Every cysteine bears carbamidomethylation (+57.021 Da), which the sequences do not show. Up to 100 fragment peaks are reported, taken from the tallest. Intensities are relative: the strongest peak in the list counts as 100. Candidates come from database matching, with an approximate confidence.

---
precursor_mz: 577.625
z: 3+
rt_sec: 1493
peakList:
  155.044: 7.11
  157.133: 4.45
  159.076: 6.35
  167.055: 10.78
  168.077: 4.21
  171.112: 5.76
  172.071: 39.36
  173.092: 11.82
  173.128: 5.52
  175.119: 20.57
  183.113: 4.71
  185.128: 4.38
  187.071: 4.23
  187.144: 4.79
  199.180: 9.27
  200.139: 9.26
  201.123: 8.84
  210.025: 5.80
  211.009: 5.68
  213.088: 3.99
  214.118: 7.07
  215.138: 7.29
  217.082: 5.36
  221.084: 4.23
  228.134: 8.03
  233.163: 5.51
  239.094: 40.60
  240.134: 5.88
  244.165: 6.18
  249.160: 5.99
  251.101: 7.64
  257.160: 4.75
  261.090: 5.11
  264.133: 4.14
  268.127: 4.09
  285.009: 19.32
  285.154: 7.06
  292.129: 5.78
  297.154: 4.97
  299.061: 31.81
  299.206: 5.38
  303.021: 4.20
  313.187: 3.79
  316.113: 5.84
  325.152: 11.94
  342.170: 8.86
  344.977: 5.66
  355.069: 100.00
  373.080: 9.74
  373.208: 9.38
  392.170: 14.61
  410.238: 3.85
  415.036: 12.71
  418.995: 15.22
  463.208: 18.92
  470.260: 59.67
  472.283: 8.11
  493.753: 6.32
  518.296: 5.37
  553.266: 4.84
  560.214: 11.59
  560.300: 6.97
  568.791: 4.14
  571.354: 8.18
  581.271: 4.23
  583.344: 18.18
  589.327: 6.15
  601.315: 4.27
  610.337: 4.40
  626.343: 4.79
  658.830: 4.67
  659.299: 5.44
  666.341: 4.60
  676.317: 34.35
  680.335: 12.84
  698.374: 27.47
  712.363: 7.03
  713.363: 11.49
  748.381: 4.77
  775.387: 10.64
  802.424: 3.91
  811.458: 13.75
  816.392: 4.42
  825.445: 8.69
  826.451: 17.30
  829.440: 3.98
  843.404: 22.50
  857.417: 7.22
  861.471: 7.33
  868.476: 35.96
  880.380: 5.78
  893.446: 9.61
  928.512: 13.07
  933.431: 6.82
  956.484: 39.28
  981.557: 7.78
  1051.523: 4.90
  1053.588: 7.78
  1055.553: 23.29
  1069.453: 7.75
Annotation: b(8) = 956.48 | y(6) = 676.32 | b(9) = 1055.55 | b(7) = 843.40 | y(1) = 175.12 | y(4) = 463.21 | y(3) = 392.17 | b(6) = 680.34 | y(7) = 775.39 | b(2) = 201.12 | a(2) = 173.13 | y(6)-NH3 = 659.30 | b(3)-H2O = 297.15 | y(9) = 1051.52 | b(2)-H2O = 183.11 | y(14)²⁺ = 816.39 | y(2)²⁺ = 168.08 | internal VVN = 313.19
First choice: VTNDHLYLVVNAGCR [very high, 99%]
Modified residues: only the fixed ones
Molecular formula: C74H119N23O23S
Theoretical neutral mass: 1729.8570 Da
Matched intensity: 22%
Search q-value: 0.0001
Stretches of unproven order: N3-L6, V10-N11
Looks chimeric with: GNLGIDLPPEK, 2+, precursor 576.82. Ions: b(2) = 172.07 | b(3) = 285.15 | y(3) = 373.21 | y(4) = 470.26 | y(5) = 583.34 | y(6) = 698.37 | y(7) = 811.46 | y(8) = 868.48 | y(9) = 981.56

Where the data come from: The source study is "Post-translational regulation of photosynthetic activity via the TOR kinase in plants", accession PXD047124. This one is from Nicotiana benthamiana. Recorded for this sample: material: leaf; treatment: biotin labelling; extract: streptavidin enrichment of biotinylated proteins. The sample was digested using trypsin. Spectra were acquired by HCD fragmentation; the instrument was Q Exactive.